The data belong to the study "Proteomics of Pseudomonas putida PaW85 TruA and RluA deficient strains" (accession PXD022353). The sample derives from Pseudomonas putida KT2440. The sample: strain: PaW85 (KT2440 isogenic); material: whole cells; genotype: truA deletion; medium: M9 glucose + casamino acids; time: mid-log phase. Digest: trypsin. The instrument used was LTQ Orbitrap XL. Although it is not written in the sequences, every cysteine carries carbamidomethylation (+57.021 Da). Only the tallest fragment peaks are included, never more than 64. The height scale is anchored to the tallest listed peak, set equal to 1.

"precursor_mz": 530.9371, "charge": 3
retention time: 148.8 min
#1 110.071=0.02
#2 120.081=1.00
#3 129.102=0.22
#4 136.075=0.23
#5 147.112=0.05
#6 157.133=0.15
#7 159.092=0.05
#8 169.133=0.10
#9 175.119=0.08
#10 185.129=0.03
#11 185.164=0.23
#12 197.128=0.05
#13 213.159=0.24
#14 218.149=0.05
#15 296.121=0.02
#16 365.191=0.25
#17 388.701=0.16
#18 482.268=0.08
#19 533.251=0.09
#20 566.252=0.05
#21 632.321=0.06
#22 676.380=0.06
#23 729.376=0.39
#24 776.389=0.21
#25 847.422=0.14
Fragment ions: 147.112 is y1, 218.149 is y2, 533.251 is y5, 632.321 is y6, 729.376 is y7, 365.191 is y7 2+, 129.102 is y1-H2O, 169.133 is internal PV-CO, 197.128 is internal PV, 120.081 is F immonium
Peptide candidates: {"SQTIDVAFPVADEAK": "90%"}
Modifications: none | Chemical formula: C70H111N17O25 | Precursor error: -2.7 ppm | Taxon: Pseudomonas putida | Neutral mass: 1589.789 Da | Stretches of unproven order: S1-F8, A11-E13